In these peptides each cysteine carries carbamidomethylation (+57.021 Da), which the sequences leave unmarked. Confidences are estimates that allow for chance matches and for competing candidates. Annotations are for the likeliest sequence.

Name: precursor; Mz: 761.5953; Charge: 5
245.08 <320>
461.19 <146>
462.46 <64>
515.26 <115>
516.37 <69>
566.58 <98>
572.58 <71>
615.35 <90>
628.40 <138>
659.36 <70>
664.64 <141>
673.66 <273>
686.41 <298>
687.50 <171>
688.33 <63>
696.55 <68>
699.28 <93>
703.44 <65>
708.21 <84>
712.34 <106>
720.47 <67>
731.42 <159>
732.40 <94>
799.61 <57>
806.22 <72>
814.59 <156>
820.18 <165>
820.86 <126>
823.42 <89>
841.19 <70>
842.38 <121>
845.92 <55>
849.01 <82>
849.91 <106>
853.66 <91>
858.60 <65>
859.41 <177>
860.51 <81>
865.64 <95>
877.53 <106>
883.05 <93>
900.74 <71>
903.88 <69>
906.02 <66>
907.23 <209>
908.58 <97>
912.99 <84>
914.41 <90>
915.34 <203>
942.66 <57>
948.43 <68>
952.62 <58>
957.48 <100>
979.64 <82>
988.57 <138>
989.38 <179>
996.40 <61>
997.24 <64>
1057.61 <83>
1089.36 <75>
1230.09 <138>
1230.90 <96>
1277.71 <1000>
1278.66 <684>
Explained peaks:
461.19 → y4
673.66 → b12 2+
686.41 → y6
687.50 → y6 13C
703.44 → a5
731.42 → b5
732.40 → b5 13C
799.61 → y7
842.38 → b6-NH3
853.66 → y23 3+
858.60 → b16 2+
859.41 → b6
860.51 → b6 13C
907.23 → y16 2+
915.34 → b17 2+
957.48 → y9
979.64 → y17-H2O 2+
988.57 → y17 2+
1230.09 → y22 2+
Leading candidate: FWRQIKTAGSAVPAN[Deamidated]SLYLQKAYHDGTLPKPDTE, 75% / FWRQIKTAGSAVPANSLYLQKAYHDGTLPKPDTE at M+1, 10% / FWRQIKTAGSAVPANSLYLQ[Deamidated]KAYHDGTLPKPDTE, 5%
Protein match: Probable mannose-1-phosphate guanyltransferase (SPBC13G1.02, O60064)
Measured neutral mass: 3802.940 Da

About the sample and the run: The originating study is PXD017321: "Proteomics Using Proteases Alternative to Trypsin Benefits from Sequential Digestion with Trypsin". The sample originates from Schizosaccharomyces pombe OY26. The sample: strain: oy26; material: whole cell lysate; extract: in-gel digest with GluC. Proteolytic enzyme: Glu-C. The spectra come from LTQ Orbitrap Elite, and fragmentation was by CID. Fragment masses are of low resolution, good to about 0.5 m/z.